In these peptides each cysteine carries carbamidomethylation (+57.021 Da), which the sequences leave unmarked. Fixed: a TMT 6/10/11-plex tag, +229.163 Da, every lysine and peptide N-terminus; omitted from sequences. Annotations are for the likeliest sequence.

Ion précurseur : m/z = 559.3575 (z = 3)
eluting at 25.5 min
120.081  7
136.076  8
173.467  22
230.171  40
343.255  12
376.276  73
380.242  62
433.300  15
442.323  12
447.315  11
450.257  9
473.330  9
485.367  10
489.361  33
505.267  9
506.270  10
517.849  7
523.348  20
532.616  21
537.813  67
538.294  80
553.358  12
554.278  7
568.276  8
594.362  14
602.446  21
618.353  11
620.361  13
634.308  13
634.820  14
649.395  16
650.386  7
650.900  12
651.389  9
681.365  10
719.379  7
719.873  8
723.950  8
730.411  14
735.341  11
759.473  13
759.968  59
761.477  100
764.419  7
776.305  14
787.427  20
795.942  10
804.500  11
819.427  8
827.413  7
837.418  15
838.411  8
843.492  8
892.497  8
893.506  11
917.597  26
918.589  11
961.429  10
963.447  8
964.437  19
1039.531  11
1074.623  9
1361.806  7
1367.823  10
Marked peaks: 376.276 -> y1+ | 489.361 -> y2+ | 602.446 -> y3+ | 804.500 -> y5+ | 917.597 -> y6+ | 759.473 -> b3+ | 380.242 -> b3++ | 1074.623 -> b6+ | 537.813 -> b6++ | 594.362 -> b7++ | 650.900 -> b8++ | 553.358 -> p-H2O+++ | 230.171 -> tag ion
Likeliest peptide: KGDLSDLLK
Reliability: 0.95
Runners-up: none in contention
Modifications: only the fixed ones | Mass error: +1.1 ppm | Share of listed intensity explained: 34% | Bonds covered: 5 of 8 | Measured neutral mass: 1675.051 Da

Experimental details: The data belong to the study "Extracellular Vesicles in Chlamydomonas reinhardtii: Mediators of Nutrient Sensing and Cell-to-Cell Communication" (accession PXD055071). Taxonomy: Chlamydomonas reinhardtii. Sample conditions: material: extracellular vesicles from culture medium. Peptides were generated by digestion with trypsin. Recorded with HCD fragmentation (instrument: Orbitrap Fusion).